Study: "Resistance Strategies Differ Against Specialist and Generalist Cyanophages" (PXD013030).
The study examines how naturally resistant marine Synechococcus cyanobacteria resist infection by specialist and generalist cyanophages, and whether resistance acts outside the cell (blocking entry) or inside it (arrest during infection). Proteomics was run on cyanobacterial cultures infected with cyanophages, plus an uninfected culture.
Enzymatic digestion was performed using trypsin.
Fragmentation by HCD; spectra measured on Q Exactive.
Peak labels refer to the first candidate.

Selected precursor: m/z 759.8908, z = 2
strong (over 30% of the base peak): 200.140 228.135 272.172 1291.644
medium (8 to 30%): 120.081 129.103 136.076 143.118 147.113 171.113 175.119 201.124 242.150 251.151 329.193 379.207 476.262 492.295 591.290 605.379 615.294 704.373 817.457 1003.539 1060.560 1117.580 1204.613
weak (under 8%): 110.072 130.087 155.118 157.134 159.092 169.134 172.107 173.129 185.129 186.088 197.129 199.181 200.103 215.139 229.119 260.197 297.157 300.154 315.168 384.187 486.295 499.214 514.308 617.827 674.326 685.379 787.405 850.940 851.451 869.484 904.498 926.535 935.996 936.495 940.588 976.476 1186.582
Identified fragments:
m/z 175.119: y(1) +R
m/z 272.172: y(2) +P
m/z 476.262: y(4) +GF
m/z 591.290: y(5) +D
m/z 704.373: y(6) +L
m/z 817.457: y(7) +L
m/z 1003.539: y(8) +W
m/z 1060.560: y(9) +G
m/z 1117.580: y(10) +G
m/z 1204.613: y(11) +S
m/z 1291.644: y(12) +S
m/z 228.135: b(2) +(cam)-GL
m/z 315.168: b(3) +S
m/z 297.157: b(3)-H2O
m/z 384.187: b(4)-H2O
m/z 200.140: a(2)
m/z 173.129: int LS-CO
m/z 201.124: int LS
m/z 229.119: int LD
m/z 120.081: imm F
m/z 159.092: imm W
Hits:
1. (cam)-GLSSGGWLLDGFPR: 0.60
2. another sequence or form: 0.40
Observed mass: 1517.767 Da